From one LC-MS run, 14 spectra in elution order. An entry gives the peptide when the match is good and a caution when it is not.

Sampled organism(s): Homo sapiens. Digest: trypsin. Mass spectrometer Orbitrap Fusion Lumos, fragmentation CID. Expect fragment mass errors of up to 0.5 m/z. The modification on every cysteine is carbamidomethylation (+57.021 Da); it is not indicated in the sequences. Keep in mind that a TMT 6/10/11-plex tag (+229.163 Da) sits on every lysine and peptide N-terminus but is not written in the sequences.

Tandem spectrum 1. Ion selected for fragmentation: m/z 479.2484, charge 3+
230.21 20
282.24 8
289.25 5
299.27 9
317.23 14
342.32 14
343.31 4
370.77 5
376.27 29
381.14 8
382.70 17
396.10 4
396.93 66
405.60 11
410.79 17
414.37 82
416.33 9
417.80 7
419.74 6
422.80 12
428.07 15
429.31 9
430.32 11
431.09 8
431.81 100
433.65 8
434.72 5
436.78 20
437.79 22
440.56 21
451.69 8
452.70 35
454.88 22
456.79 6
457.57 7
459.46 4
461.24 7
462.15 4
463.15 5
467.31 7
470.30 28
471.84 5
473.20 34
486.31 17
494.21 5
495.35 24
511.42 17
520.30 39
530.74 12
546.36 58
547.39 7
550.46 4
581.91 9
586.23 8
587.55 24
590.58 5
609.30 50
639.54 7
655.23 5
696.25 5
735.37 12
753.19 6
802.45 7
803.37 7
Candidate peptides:
1. S[Phospho]PDSGHVAK (0.99)
Molecular formula: C53[13C]8H101N14[15N]2O21P
Error: -2.8 ppm
Explained intensity: 48%
Neutral mass: 1434.723 Da
Explained peaks: {"342.32": "y4(2+)", "370.77": "y5(2+)", "376.27": "y1", "396.93": "b6-H3PO4(2+) or b1", "414.37": "y6(2+)", "430.32": "y2-NH3", "436.78": "b6-H2O(2+)", "471.84": "y7(2+)", "473.20": "precursor-H2O(3+)", "486.31": "b7-H2O(2+)", "494.21": "b2", "495.35": "b7(2+)", "511.42": "y8-H2O(2+) or b3-H3PO4", "520.30": "y8(2+)", "530.74": "b8(2+)", "546.36": "y3", "547.39": "y3 13C", "609.30": "b3", "655.23": "b5-H3PO4", "696.25": "b4", "753.19": "b5"}

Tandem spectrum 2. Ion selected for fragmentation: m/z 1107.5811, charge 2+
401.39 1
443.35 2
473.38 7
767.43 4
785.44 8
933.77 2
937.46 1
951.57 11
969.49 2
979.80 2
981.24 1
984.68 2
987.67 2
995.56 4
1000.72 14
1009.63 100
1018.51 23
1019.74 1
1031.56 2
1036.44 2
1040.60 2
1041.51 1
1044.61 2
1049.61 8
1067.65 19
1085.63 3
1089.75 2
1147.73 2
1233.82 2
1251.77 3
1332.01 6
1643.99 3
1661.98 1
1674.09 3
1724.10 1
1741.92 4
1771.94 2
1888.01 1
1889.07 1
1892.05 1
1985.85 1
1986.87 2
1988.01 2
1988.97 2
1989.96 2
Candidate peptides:
1. GRPSKT[Phospho]PS[Phospho]PSQPK (0.85)
Molecular formula: C82[13C]12H161N22[15N]3O31P2
Error: -4.6 ppm
Explained intensity: 29%
Neutral mass: 2213.148 Da
Explained peaks: {"443.35": "b2", "473.38": "y2", "767.43": "y5-H2O", "785.44": "y5", "951.57": "y7-H3PO4", "984.68": "b5", "1031.56": "y7-H2O", "1049.61": "y7", "1067.65": "b6-H3PO4", "1147.73": "b6-H2O", "1643.99": "b11-H3PO4", "1674.09": "y11-H3PO4", "1741.92": "b11", "1771.94": "y11"}

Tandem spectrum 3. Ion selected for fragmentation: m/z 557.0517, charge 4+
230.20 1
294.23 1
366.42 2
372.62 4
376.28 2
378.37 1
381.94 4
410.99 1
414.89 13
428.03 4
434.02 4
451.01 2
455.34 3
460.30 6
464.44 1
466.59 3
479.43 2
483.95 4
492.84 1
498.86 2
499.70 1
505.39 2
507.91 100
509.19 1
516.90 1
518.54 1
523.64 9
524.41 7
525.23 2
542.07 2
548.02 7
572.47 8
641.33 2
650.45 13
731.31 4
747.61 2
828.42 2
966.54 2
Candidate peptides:
1. KPAPGPHSS[Phospho]PPEEK (0.85)
2. KPAPGPHS[Phospho]SPPEEK (0.15)
Molecular formula: C88[13C]12H161N21[15N]3O30P
Error: -3.8 ppm
Explained intensity: 19%
Neutral mass: 2224.178 Da
Explained peaks (top candidate): {"366.42": "y4(2+)", "414.89": "y5(2+)", "455.34": "b5(2+)", "572.47": "b7(2+)", "650.45": "b9-H3PO4(2+) or y9-NH3(2+)", "731.31": "y4", "747.61": "b11-H3PO4(2+)"}

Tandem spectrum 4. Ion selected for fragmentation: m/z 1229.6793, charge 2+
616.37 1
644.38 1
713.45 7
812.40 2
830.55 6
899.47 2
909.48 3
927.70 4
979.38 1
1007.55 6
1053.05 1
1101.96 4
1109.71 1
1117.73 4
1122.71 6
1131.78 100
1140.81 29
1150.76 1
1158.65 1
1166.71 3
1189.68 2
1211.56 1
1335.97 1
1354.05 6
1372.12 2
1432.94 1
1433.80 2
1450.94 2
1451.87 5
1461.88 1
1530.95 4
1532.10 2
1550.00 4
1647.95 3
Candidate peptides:
1. GKS[Phospho]PVPKS[Phospho]PVEEK (0.90)
Molecular formula: C93[13C]16H186N20[15N]4O34P2
Error: -0.7 ppm
Explained intensity: 20%
Neutral mass: 2457.344 Da
Explained peaks: {"713.45": "b3-H3PO4", "830.55": "y5", "899.47": "y6-H3PO4", "909.48": "b5-H3PO4", "1007.55": "b5", "1433.80": "y8-H2O", "1451.87": "y8", "1461.88": "b7", "1530.95": "b8-H3PO4", "1532.10": "b8-H3PO4 13C", "1550.00": "y10-H3PO4", "1647.95": "y10"}

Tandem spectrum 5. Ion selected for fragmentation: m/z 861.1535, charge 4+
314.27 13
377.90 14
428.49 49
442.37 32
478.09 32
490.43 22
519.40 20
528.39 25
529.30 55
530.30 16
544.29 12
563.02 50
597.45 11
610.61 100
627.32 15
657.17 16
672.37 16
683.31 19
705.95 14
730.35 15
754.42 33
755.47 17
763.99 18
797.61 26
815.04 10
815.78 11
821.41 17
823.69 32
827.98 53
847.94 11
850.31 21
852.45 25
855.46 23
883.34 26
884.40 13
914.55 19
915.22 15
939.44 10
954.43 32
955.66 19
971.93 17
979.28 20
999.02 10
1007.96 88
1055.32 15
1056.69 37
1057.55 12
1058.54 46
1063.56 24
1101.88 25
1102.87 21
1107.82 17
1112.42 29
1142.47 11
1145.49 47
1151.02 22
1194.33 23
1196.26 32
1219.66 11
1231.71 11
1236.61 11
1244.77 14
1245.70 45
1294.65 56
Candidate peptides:
1. VAEPGAEATSSTGEES[Phospho]GSEHPPAVPMHNK (0.55)
2. VAEPGAEATSSTGEESGS[Phospho]EHPPAVPMHNK (0.30)
3. VAEPGAEATSS[Phospho]TGEESGSEHPPAVPMHNK (0.10)
Neutral mass: 3440.585 Da
Explained peaks (top candidate): {"314.27": "y3(2+)", "428.49": "y5(2+)", "442.37": "b7(2+)", "529.30": "b3", "530.30": "b3 13C", "627.32": "y3", "683.31": "b5", "754.42": "b6", "755.47": "b6 13C", "823.69": "b15(2+)", "855.46": "y5", "883.34": "b7", "884.40": "b7 13C", "914.55": "y15-H3PO4(2+) or y24-H2O(3+)", "954.43": "b8 or y6", "971.93": "y26(3+)", "1056.69": "y17(2+)", "1112.42": "b20(2+)", "1142.47": "b10", "1194.33": "y20(2+)", "1219.66": "y9", "1244.77": "y21(2+) or b23(2+)"}

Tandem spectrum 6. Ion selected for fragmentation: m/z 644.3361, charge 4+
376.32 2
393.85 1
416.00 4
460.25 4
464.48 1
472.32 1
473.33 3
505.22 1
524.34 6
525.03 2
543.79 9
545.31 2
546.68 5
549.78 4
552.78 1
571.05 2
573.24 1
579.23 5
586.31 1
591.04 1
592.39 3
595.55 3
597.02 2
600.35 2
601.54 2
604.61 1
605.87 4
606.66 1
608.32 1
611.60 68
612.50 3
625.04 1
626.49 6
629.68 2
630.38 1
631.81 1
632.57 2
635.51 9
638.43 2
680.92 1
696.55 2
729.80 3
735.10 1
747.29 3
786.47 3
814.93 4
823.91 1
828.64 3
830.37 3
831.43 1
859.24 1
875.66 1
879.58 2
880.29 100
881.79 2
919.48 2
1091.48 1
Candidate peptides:
1. ELFQT[Phospho]PGTDKPTTDEK (0.70)
2. ELFQTPGT[Phospho]DKPTTDEK (0.15)
Neutral mass: 2573.315 Da
Explained peaks (top candidate): {"376.32": "y1", "460.25": "y6(2+)", "543.79": "b8-H3PO4(2+) or y11-H2O(3+)", "549.78": "y11(3+)", "592.39": "b8(2+)", "830.37": "b5-H3PO4", "831.43": "b5-H3PO4 13C"}

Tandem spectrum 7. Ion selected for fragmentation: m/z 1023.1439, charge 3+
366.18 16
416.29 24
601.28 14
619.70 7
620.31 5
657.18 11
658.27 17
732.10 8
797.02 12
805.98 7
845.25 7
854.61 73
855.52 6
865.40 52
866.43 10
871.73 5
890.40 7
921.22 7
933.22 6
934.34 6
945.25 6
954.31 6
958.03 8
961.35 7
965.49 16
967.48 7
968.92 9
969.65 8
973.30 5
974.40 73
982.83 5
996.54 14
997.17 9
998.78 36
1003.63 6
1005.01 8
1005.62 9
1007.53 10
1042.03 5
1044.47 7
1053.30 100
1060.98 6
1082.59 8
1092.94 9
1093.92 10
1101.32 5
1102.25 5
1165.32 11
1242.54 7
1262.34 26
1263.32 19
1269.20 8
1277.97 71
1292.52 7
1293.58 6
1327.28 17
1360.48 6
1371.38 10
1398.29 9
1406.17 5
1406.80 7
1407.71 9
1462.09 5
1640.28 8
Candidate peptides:
1. SVPQSGPTVRPQEDAWAS[Phospho]PGAYGMGGR (0.99)
Molecular formula: C126[13C]4H201N37[15N]O44PS
Error: -4.0 ppm
Explained intensity: 54%
Neutral mass: 3066.410 Da
Explained peaks: {"416.29": "b2", "797.02": "b13(2+)", "854.61": "b14(2+)", "865.40": "y9", "866.43": "y9 13C", "965.49": "b8-H2O", "974.40": "b16-H2O(2+) or b16-NH3(2+)", "1005.62": "y11-H3PO4", "1044.47": "y20-H3PO4(2+)", "1053.30": "b18-H3PO4(2+)", "1082.59": "b9", "1092.94": "y21-H3PO4(2+) or b18-H2O(2+)", "1093.92": "y20(2+)", "1269.20": "y24-H2O(2+)", "1277.97": "y24(2+)", "1360.48": "y13", "1398.29": "b26-H3PO4(2+)"}

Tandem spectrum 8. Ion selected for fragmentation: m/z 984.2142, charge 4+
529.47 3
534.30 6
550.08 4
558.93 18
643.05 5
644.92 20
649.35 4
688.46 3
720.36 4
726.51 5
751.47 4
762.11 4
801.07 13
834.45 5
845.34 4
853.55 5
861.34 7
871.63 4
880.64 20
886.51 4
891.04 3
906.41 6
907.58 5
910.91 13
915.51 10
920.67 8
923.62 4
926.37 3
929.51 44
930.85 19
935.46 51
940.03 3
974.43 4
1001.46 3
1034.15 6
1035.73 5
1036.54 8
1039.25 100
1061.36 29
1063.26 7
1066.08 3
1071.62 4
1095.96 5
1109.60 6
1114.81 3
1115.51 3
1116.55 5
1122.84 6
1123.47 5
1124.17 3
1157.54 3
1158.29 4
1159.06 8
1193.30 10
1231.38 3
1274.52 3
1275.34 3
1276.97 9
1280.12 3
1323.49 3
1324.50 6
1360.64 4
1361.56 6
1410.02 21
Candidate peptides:
1. MGGTDAVITNVSGSVSSAGRPAS[Phospho]AS[Phospho]PAPNANADGTK (0.90)
Molecular formula: C150[13C]8H265N45[15N]2O63P2S
Error: -2.7 ppm
Explained intensity: 50%
Neutral mass: 3932.828 Da
Explained peaks: {"534.30": "y3", "558.93": "y9(2+)", "644.92": "b11(2+)", "649.35": "y4", "720.36": "y5", "834.45": "y6", "861.34": "b7", "880.64": "y16-H3PO4(2+)", "929.51": "y16(2+)", "974.43": "b8", "1039.25": "b20(2+)", "1066.08": "y20-H3PO4(2+)", "1071.62": "y19(2+)", "1109.60": "y21-H3PO4(2+)", "1116.55": "y9", "1157.54": "b23-H3PO4(2+)", "1193.30": "b24-H3PO4(2+)", "1276.97": "b25-H3PO4(2+)", "1280.12": "y24(2+)", "1360.64": "b27-H3PO4(2+)", "1410.02": "b27(2+)"}

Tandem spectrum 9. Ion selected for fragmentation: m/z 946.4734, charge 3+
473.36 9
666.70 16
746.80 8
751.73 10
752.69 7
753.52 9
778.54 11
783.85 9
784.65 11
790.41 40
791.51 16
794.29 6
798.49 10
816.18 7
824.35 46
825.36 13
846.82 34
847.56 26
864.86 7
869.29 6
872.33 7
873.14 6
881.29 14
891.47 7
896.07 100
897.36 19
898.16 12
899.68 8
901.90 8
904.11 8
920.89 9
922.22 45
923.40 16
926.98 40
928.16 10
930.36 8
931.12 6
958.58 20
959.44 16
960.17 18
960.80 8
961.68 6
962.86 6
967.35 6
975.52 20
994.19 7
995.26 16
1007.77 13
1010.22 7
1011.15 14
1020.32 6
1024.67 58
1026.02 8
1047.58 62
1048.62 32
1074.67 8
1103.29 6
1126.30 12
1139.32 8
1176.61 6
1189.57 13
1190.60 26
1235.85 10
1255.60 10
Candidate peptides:
1. VPPAPVPCPPPS[Phospho]PGPSAVPSS[Phospho]PK (0.75)
2. VPPAPVPCPPPS[Phospho]PGPSAVPS[Phospho]SPK (0.25)
Neutral mass: 2836.398 Da
Explained peaks (top candidate): {"473.36": "y2", "666.70": "y11(2+)", "753.52": "b12(2+)", "790.41": "b6", "791.51": "b6 13C", "824.35": "y5", "847.56": "y14(2+)", "896.07": "y15(2+)", "922.22": "b16(2+)", "926.98": "y16-H3PO4(2+)", "1007.77": "b18(2+)", "1024.67": "y17(2+)", "1047.58": "b8", "1048.62": "b8 13C"}

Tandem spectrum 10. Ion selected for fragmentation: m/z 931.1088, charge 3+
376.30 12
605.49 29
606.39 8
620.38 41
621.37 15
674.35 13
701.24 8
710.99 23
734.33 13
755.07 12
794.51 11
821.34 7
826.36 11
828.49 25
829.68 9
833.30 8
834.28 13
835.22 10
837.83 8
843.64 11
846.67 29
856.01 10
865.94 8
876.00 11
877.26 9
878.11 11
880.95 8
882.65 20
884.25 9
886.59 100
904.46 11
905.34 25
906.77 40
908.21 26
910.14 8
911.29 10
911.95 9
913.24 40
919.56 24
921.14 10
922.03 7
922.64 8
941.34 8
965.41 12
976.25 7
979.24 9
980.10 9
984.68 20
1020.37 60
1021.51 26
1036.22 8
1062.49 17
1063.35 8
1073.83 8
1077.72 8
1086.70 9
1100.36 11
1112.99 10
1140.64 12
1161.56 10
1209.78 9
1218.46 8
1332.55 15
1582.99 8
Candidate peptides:
1. SETSSIADPSS[Phospho]PNPFGSSNPFK (0.95)
2. SETSSIADPS[Phospho]SPNPFGSSNPFK (0.05)
Molecular formula: C113[13C]8H186N27[15N]2O44P
Error: -3.9 ppm
Explained intensity: 41%
Neutral mass: 2790.305 Da
Explained peaks (top candidate): {"376.30": "y1", "605.49": "y9(2+)", "620.38": "y3", "621.37": "y3 13C", "710.99": "y11(2+)", "734.33": "y4", "794.51": "y12(2+)", "821.34": "y5", "834.28": "b6", "886.59": "y14(2+)", "905.34": "b7", "965.41": "y7", "979.24": "y16(2+)", "1020.37": "b8", "1021.51": "b8 13C", "1036.22": "y17(2+)", "1086.70": "b19(2+)"}

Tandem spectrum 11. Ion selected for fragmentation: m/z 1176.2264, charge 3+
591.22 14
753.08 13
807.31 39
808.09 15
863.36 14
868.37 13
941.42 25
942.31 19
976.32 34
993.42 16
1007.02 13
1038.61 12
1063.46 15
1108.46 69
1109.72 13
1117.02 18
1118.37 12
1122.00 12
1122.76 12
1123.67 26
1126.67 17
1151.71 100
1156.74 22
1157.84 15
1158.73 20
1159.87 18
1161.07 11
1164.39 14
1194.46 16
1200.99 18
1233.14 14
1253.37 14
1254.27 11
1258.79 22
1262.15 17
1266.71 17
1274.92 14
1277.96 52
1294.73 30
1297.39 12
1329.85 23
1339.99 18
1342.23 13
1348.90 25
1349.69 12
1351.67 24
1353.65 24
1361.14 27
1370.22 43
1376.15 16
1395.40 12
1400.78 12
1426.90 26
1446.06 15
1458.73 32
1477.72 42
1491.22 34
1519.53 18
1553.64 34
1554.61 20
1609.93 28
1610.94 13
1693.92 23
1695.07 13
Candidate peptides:
1. LFSGTQISTIAESEDS[Phospho]QESVDSVTDSQK (0.80)
2. LFSGTQISTIAES[Phospho]EDSQESVDSVTDSQK (0.15)
Neutral mass: 3525.657 Da
Explained peaks (top candidate): {"591.22": "y3", "807.31": "y5", "863.36": "b6", "868.37": "y14-H3PO4(2+)", "976.32": "b7 or y16-H3PO4(2+)", "993.42": "y7", "1063.46": "b8", "1108.46": "y8", "1151.71": "b19-H2O(2+)", "1200.99": "b20-H2O(2+)", "1262.15": "b22-H3PO4(2+)", "1277.96": "b10", "1294.73": "y10", "1348.90": "b11", "1351.67": "b23-H2O(2+)", "1426.90": "y25-H3PO4(2+)", "1477.72": "b12", "1519.53": "y26(2+)", "1693.92": "b14", "1695.07": "b14 13C"}

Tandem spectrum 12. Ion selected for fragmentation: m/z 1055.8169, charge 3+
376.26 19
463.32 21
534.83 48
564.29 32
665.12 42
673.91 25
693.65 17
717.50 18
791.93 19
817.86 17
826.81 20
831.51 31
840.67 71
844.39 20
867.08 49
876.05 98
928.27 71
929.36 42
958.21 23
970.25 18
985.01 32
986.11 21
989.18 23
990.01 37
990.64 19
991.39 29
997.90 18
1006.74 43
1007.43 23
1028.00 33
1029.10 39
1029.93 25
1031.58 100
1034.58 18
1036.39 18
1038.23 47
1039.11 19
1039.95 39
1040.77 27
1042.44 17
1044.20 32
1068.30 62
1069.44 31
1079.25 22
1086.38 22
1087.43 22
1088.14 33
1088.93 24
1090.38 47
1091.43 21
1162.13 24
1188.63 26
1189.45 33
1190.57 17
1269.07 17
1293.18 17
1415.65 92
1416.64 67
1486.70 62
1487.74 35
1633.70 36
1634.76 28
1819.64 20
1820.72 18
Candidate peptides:
1. KQETAAVCGETDEEAGES[Phospho]GGEGIFR (0.80)
2. KQETAAVCGET[Phospho]DEEAGESGGEGIFR (0.10)
Neutral mass: 3164.429 Da
Explained peaks (top candidate): {"673.91": "b8(2+)", "717.50": "y7-H2O", "844.39": "b3", "990.64": "y18(2+) or y10-H3PO4", "1031.58": "y9", "1039.95": "y19(2+) or b15(2+)", "1068.30": "b16(2+)", "1633.70": "y15", "1634.76": "y15 13C", "1819.64": "y17", "1820.72": "y17 13C"}

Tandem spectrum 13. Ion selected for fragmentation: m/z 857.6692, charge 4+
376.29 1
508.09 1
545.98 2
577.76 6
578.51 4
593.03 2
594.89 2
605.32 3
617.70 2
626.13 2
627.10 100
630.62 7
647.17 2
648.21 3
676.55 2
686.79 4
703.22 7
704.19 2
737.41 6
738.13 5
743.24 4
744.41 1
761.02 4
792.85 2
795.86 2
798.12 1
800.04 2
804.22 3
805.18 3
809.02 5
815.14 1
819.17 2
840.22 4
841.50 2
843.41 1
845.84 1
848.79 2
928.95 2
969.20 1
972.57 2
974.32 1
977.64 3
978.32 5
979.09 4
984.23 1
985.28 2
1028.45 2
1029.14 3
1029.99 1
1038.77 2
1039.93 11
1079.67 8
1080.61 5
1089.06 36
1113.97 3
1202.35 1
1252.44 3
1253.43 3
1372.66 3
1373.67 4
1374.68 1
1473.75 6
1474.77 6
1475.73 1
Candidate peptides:
1. EAEALLQSMGLTPES[Phospho]PIVPPPM[Oxidation]S[Phospho]PSSK (0.80)
Neutral mass: 3426.648 Da
Explained peaks: {"577.76": "y9-H3PO4(2+)", "627.10": "y9(2+) or y10-H3PO4(2+)", "647.17": "y4", "743.24": "b5", "744.41": "b5 13C", "1028.45": "y16(2+)", "1039.93": "b18-H3PO4(2+)", "1079.67": "b18-H2O(2+)", "1252.44": "y9", "1372.66": "b11", "1473.75": "b12", "1474.77": "b12 13C"}

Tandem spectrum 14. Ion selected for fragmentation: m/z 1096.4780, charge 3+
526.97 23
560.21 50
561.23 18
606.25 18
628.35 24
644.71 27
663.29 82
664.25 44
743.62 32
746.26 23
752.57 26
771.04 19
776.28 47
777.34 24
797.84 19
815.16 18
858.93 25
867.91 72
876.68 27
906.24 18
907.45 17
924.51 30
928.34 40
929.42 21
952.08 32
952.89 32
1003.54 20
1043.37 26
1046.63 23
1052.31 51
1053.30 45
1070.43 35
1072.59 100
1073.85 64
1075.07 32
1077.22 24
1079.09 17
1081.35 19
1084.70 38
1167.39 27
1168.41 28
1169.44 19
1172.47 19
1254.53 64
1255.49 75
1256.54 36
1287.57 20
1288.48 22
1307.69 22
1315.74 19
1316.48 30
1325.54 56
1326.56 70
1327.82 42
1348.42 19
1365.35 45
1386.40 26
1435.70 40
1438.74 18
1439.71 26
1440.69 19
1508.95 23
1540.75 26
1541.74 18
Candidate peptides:
1. ASGDGES[Phospho]LDEDSEFTLASDFEIGHFFR (0.98)
Molecular formula: C138[13C]4H205N33[15N]O54P
Error: -1.8 ppm
Explained intensity: 36%
Neutral mass: 3286.412 Da
Explained peaks: {"526.97": "y8(2+)", "560.21": "b4", "561.23": "b4 13C", "606.25": "y4", "663.29": "y5", "664.25": "y5 13C", "746.26": "b6", "752.57": "b13-H3PO4(2+)", "776.28": "y6", "777.34": "y6 13C", "928.34": "b8-H3PO4", "929.42": "b8-H3PO4 13C", "952.08": "y16(2+)", "1043.37": "b9-H3PO4", "1073.85": "y18(2+)", "1167.39": "y9", "1172.47": "b10-H3PO4", "1254.53": "y10", "1287.57": "b11-H3PO4 or y22-H3PO4(2+)", "1315.74": "y23-H3PO4(2+)", "1325.54": "y11", "1438.74": "y12"}